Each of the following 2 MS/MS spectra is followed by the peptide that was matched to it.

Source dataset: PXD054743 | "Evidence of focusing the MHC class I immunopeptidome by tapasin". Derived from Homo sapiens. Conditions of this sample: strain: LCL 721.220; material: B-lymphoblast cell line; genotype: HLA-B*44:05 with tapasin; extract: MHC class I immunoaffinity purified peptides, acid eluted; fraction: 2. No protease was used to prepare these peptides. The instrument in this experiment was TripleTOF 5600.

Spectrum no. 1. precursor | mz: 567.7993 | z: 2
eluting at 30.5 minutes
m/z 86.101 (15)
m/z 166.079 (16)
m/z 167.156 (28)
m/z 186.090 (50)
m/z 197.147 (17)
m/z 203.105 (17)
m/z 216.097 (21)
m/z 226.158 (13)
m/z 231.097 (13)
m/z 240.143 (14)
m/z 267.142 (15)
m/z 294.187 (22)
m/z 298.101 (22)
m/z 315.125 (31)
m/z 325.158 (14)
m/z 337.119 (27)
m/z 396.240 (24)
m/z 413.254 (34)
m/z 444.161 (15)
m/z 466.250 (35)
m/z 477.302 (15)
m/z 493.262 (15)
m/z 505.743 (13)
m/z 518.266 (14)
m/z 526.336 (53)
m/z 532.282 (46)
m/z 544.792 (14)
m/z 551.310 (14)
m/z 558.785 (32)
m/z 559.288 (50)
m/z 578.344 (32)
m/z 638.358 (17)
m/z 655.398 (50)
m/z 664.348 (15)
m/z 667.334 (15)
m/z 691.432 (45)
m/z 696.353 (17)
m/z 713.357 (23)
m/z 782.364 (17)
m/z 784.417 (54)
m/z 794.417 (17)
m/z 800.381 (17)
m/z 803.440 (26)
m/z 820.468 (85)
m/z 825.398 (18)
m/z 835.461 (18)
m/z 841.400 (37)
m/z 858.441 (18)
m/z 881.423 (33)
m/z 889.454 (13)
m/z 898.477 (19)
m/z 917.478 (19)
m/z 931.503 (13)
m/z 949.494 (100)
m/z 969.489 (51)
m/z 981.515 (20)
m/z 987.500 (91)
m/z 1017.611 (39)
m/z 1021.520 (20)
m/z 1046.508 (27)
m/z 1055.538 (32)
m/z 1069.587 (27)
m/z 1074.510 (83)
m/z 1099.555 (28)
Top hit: ANEELRQKF (0.98)
Monoisotopic mass: 1133.5829 Da | Measured neutral mass: 1133.584 Da
Assignments:
b2: 186.09
y2: 294.19
b3-NH3: 298.10
b3: 315.13
y7-H2O(2+): 466.25
y8(2+): 532.28
precursor-H2O(2+): 558.79
precursor-NH3(2+): 559.29
y4: 578.34
y5: 691.43
b6: 713.36
y6-NH3: 803.44
y6: 820.47
b7: 841.40
y7-H2O: 931.50
y7: 949.49
y8-NH3: 1046.51

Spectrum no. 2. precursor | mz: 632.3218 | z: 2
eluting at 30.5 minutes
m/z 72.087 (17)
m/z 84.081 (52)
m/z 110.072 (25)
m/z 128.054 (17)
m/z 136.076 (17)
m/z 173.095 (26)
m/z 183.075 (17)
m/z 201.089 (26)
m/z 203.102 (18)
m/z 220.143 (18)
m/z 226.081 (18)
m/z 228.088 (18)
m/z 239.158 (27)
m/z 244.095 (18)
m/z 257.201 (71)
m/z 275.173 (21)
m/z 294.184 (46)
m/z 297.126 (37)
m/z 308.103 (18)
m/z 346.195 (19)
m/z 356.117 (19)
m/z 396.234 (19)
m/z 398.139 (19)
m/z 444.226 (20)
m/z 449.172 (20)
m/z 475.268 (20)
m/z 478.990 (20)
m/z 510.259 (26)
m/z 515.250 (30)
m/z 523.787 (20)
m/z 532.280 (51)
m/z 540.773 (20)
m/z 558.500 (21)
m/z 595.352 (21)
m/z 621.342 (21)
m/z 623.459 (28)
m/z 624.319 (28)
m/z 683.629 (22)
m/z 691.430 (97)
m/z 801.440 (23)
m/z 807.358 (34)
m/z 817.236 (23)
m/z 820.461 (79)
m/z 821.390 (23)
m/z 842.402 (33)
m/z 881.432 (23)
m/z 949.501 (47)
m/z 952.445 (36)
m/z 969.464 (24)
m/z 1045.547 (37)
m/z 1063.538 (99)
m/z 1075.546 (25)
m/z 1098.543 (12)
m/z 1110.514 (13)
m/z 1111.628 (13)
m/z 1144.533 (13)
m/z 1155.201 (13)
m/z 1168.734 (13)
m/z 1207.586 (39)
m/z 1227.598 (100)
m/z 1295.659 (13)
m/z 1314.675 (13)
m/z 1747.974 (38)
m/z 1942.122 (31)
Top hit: EANEELRQKF (0.98)
Monoisotopic mass: 1262.6255 Da | Measured neutral mass: 1262.629 Da
Assignments:
imm(K-NH3): 84.08
a2: 173.10
b2-H2O: 183.08
b2: 201.09
y2: 294.18
y7(2+): 475.27
y8(2+): 532.28
b9-H2O(2+): 540.77
y5: 691.43
y6: 820.46
b7: 842.40
y7: 949.50
b8-H2O: 952.45
y8-H2O: 1045.55
y8: 1063.54
b9: 1098.54